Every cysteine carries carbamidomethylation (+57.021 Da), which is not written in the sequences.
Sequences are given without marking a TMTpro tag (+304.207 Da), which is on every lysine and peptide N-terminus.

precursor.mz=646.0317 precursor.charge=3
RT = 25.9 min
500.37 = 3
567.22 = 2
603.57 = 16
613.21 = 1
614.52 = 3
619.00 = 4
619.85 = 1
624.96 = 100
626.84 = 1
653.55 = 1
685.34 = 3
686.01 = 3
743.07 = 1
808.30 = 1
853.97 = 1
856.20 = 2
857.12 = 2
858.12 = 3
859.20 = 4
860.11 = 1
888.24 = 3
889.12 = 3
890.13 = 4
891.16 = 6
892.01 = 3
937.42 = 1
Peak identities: 685.34 y6++ | 567.22 b2 +M[+15.9949]D | 500.37 b3++ +K | 603.57 b5-H2O++
Suggested sequence: M[+15.9949]DKPQNM[+15.9949]K
ID confidence: fairly confident
Precursor error: -0.3 ppm | Explained intensity: 14% | Protein: Calcium-dependent secretion activator 1 (CADPS, Q9ULU8) | Residues: 516-523 | Observed mass: 1935.073 Da | Stretches of unproven order: M1-D2, P4-K8

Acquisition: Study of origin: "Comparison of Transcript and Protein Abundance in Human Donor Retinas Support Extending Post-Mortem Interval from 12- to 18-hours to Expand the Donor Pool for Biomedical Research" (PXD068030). Taxonomy: Homo sapiens. Proteolysis was carried out with trypsin. The mass spectrometer used was Orbitrap Eclipse, with CID as the fragmentation method. Fragment m/z values are accurate only to about 0.5.